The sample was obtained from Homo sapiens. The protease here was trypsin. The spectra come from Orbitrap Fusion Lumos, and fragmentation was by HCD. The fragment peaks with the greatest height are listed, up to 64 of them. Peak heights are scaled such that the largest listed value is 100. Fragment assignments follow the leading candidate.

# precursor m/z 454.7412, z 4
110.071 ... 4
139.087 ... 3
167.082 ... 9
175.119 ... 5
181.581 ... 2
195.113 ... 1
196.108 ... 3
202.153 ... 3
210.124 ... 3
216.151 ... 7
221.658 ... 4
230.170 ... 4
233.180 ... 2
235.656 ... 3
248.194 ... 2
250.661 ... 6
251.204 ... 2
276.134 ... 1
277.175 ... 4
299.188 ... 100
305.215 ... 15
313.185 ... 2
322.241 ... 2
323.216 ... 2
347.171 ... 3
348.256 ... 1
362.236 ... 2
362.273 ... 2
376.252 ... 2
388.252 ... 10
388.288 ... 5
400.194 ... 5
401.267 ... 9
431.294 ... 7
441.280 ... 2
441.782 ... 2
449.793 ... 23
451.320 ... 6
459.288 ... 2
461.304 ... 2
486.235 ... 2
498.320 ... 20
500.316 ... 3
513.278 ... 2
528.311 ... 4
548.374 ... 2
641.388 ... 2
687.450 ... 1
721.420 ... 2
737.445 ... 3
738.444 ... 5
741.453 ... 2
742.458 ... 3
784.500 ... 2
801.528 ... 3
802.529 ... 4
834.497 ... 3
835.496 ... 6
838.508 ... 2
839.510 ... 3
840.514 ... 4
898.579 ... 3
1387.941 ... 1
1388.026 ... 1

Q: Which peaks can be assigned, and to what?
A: y1 = 175.12 | y4 = 801.53 | y4^2 = 401.27 | y5 = 898.58 | y5^2 = 449.79 | y6^2 = 498.32 | y3-NH3 = 687.45 | y4-NH3 = 784.50 | y5-NH3^2 = 441.28 | b2-H3PO4 = 459.29 | whole tag = 305.22

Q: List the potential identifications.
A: (tmtpro)-T(ph)AS(ph)PPPPPK(tmtpro)R
Confidence: 0.99
Not ruled out: none found

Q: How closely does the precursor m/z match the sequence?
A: theoretical_mz=454.7408; error=+0.8 ppm.

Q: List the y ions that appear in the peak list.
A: y1, y4, y5 and y6.

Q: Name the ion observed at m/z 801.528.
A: The signal at m/z 801.528 is annotated y4: the last 4 residues (PPKR), charge 1+.